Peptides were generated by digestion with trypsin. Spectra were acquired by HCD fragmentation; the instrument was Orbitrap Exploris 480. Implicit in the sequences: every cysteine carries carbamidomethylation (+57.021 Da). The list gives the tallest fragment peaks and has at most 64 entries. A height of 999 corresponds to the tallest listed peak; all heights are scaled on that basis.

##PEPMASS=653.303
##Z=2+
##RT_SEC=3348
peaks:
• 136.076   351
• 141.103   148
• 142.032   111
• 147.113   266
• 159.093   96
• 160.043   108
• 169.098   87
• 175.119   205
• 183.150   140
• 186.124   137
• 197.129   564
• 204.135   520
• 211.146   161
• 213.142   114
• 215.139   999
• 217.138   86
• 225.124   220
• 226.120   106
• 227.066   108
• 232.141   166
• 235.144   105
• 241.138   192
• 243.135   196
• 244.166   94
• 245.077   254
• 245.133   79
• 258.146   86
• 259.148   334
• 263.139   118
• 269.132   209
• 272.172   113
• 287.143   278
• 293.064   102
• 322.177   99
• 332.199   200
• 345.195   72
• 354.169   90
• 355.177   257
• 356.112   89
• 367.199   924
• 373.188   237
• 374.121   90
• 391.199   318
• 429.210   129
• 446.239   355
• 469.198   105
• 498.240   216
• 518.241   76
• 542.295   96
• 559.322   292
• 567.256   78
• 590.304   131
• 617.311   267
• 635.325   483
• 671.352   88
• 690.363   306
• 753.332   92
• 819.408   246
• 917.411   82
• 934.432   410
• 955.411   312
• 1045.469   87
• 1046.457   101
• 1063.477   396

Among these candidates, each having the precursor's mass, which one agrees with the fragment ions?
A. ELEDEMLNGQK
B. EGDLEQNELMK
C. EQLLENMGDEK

Option A, ELEDEMLNGQK.

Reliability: 0.99
Explained peaks: y1 +K 147.113, y4 +NGQ 446.239, y5 +L 559.322, y6 +M 690.363, y7 +E 819.408, y8 +D 934.432, y9 +E 1063.477, b2 +EL 243.135, y2-NH3 258.146, y4-NH3 429.210, y5-NH3 542.295, y8-NH3 917.411, y9-H2O 1045.469, y9-NH3 1046.457, b2-H2O 225.124, b3-H2O 354.169, b4-H2O 469.198, a2 215.139, internal EDE-H2O 356.112, internal EDE 374.121